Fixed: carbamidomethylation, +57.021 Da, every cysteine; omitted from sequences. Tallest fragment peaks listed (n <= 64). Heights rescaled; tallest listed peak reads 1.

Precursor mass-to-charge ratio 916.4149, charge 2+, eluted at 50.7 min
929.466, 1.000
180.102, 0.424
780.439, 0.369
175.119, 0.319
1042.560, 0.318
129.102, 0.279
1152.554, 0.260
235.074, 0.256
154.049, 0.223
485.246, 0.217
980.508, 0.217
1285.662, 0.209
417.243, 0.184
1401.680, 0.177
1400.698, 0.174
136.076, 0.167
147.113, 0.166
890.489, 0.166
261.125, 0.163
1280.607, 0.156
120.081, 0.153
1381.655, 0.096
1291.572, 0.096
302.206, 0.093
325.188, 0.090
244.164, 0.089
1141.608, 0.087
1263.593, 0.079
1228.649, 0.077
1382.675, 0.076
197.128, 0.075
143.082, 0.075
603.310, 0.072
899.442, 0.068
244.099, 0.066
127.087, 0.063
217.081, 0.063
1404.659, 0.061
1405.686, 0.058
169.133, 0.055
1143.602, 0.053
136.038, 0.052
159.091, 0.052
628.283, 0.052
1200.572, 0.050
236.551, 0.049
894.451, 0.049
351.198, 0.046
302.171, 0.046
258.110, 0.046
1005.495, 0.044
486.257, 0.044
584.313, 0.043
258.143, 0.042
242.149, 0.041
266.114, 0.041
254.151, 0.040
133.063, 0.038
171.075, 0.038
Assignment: SM[Oxidation]SETQGDAEPVVYFR
Confidence: 99%
Runners-up: nothing close
Calculated monoisotopic mass: 1830.8094 Da
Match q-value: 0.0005
Protein match: Uncharacterized protein (PTTT1_LOCUS684, A0A8J9SU20)
Protein positions: 145-160
Species: Phaeodactylum tricornutum
Precursor neutral mass: 1830.815 Da
Residues whose order the peaks leave open: S1-M2, S3-E4, G7-D8, A9-E10, P11-V12, Y14-F15
What each peak is:
120.081,imm(F)
136.076,imm(Y)
171.075,b2-CH4SO
175.119,y1
235.074,b2
485.246,y3
584.313,y4
780.439,y6
980.508,y8
1152.554,y10
1263.593,y11-NH3
1280.607,y11
1381.655,y12

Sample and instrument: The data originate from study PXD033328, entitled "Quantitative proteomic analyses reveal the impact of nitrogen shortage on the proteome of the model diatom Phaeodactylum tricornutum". Material from Phaeodactylum tricornutum was analysed. Conditions of this sample: strain: Pt1 CCMP2561; material: cells; time: 7 days. Proteolysis was carried out with trypsin. The spectra come from Q Exactive HF, and fragmentation was by HCD.